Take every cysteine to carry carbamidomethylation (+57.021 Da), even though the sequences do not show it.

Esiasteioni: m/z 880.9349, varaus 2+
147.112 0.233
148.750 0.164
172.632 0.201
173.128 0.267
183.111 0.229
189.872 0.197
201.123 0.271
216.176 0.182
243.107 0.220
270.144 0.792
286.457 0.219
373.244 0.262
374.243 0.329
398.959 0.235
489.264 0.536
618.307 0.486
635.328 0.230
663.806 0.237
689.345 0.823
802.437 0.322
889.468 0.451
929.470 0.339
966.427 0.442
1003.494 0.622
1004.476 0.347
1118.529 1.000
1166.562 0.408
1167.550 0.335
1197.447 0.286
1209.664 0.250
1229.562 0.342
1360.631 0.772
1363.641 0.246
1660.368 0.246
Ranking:
1) LSSLNQDNSLAEDNLK	99%
Modifications: none | Calculated monoisotopic mass: 1759.8588 Da | Intensity explained: 54% | Backbone bonds with an ion: 9 of 15 | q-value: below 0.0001 | Source protein: Thyroid receptor-interacting protein 11 (TRIP11, Q15643) | Species: Homo sapiens | Observed mass: 1759.855 Da | Stretches of unproven order: L1-S2, S3-L4, N5-Q6, D7-N8, S9-L10, N14-L15
Peak labels: 147.112 [y1]; 173.128 [a2]; 183.111 [b2-18]; 201.123 [b2]; 243.107 [internal-NQ]; 270.144 [b3-18]; 374.243 [y3]; 489.264 [y4]; 618.307 [y5]; 689.345 [y6]; 889.468 [y8]; 1118.529 [y10]; 1229.562 [y11-17]; 1360.631 [y12]

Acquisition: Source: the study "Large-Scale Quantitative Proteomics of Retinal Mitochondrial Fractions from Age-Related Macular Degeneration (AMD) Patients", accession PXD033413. Sample source (organism): Homo sapiens. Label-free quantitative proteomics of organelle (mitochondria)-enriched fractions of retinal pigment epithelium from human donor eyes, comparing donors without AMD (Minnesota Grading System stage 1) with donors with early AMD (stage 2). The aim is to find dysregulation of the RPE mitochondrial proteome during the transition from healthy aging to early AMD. Experimental condition: material: retinal pigment epithelium, organelle-enriched fraction; clinical group: early AMD (Minnesota Grading System stage 2). Proteins were cut into peptides with trypsin. For these measurements the instrument was Orbitrap Fusion Lumos.